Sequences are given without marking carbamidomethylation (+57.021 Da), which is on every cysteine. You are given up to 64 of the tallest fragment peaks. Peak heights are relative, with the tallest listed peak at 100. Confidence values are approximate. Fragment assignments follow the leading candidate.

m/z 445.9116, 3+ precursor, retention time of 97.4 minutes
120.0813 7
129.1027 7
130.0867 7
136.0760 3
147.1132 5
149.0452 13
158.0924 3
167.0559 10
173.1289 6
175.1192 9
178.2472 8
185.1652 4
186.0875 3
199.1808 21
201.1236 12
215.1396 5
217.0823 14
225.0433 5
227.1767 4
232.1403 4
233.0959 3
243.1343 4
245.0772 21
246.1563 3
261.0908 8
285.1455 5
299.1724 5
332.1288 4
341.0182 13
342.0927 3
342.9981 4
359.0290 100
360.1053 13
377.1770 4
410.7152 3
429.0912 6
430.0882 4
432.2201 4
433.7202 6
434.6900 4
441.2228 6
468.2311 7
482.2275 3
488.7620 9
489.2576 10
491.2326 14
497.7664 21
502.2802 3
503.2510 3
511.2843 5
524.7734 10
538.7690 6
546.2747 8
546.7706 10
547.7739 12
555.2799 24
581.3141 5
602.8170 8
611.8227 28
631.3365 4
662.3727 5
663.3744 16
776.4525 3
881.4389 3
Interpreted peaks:
y1: 147.1132
y8: 881.4389
y8^2: 441.2228
y9^2: 497.7664
y10^2: 555.2799
y11^2: 611.8227
b2: 227.1767
y1-H2O: 129.1027
y1-NH3: 130.0867
y8-H2O^2: 432.2201
y9-H2O^2: 488.7620
y9-NH3^2: 489.2576
y10-H2O^2: 546.2747
y10-NH3^2: 546.7706
y11-H2O^2: 602.8170
a2: 199.1808
Peptide matches:
1. LLDIAEQLAAIK and a calcium ion in place of two protons (+37.947 Da), position not fixed by the fragments [possible, 40%]
2. another sequence or form [possible, 60%]
Precursor neutral mass: 1334.713 Da

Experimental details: The sample was prepared from Moorella thermoacetica ATCC 39073. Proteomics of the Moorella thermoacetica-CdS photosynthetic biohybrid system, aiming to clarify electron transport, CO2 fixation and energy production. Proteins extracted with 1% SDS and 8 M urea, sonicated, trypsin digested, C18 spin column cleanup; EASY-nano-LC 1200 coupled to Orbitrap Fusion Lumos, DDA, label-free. Experimental condition: strain: ATCC 39073. The digesting enzyme was trypsin. Fragmentation: HCD; instrument: Orbitrap Fusion Lumos.